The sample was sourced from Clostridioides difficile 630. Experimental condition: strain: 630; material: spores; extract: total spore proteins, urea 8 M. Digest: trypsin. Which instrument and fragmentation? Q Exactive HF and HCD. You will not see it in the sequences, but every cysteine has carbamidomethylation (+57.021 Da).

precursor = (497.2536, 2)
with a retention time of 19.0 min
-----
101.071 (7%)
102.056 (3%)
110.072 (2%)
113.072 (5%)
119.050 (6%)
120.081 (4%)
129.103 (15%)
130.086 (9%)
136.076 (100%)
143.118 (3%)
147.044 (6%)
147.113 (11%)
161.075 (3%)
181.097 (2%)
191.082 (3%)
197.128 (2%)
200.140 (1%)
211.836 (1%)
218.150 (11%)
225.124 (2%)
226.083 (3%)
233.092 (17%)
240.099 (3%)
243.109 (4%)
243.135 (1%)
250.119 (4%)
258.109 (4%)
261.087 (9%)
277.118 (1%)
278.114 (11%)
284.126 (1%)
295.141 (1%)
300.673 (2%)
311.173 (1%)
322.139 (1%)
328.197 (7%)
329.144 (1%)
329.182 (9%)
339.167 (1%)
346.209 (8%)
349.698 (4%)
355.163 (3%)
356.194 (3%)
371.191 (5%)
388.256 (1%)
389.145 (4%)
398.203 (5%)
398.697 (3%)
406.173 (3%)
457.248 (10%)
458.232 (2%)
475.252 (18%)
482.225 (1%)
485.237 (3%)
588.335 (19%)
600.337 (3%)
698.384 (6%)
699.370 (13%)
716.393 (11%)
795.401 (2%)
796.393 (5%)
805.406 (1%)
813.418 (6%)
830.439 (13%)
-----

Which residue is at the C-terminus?
Residue: lysine (K).

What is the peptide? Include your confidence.
YNQLEQAK
Match confidence: 0.99

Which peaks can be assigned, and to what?
101.071 [Q immonium], 102.056 [E immonium], 129.103 [y1-H2O], 130.086 [y1-NH3], 136.076 [Y immonium], 147.113 [y1], 200.140 [y2-H2O], 218.150 [y2], 225.124 [int(LE-H2O)], 240.099 [int(EQ-H2O)], 243.109 [int(NQ)], 243.135 [int(LE)], 250.119 [a2], 258.109 [int(EQ)], 261.087 [b2-NH3], 278.114 [b2], 328.197 [y3-H2O], 329.144 [int(EQA)], 329.182 [y3-NH3], 346.209 [y3], 349.698 [y6-H2O(2+)], 356.194 [int(NQL)], 371.191 [int(QLE)], 389.145 [b3-NH3], 406.173 [b3], 475.252 [y4], 485.237 [int(NQLE)], 588.335 [y5], 698.384 [y6-H2O], 699.370 [y6-NH3], 716.393 [y6], 813.418 [y7-NH3], 830.439 [y7]

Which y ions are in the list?
y1, y2, y3, y4, y5, y6 and y7.

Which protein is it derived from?
Maltose phosphorylase/glycosyl hydrolase/vacuolar acid trehalase (mapA, Q185X8), residues 385 to 392.